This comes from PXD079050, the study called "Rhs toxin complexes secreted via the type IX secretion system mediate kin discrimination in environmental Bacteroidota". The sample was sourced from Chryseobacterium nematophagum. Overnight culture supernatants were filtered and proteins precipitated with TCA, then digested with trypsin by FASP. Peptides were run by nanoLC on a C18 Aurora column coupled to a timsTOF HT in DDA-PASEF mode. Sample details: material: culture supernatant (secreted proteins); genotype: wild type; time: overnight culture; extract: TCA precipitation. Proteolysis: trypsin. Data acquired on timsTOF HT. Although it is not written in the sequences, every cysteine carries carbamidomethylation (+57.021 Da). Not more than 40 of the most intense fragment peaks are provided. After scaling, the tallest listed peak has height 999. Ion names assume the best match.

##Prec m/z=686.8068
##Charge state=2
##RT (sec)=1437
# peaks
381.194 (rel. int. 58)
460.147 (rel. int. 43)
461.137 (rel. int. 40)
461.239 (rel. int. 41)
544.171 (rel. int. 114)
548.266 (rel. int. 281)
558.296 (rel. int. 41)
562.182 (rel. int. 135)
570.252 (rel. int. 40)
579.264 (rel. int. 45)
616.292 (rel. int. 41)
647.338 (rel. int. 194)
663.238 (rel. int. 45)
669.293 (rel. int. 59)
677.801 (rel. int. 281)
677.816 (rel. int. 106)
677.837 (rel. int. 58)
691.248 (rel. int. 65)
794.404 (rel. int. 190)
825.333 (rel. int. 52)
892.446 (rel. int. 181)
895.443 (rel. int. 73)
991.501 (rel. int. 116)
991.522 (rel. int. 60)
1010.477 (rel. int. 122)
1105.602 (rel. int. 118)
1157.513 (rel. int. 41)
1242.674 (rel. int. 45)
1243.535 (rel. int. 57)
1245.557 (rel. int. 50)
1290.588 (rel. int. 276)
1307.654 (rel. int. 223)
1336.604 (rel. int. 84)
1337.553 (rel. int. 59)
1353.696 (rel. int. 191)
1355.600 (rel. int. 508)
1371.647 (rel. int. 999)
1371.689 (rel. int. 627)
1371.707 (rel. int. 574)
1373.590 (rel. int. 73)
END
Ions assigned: 548.27 [y5], 677.80 [parent-H2O²⁺], 647.34 [y6], 794.40 [y7], 562.18 [b5-NH3], 1010.48 [y9], 895.44 [y8], 825.33 [b7], 579.26 [y10²⁺], 460.15 [b4-H2O], 461.24 [y4], 1157.51 [y10], 570.25 [y10-H2O²⁺], 461.14 [b4-NH3]
Best candidate: QSM[+15.9949]DTFVSQADK
Posterior probability: 0.99
Could also be: none found
Calculated mass: 1371.5976 Da
Precursor error: +1.0 ppm
Share of listed intensity explained: 25%
Cleavages seen: 7 of 11
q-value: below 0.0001
Measured neutral mass: 1371.599 Da
Order taken from the database: Q1-S2, Q9-K12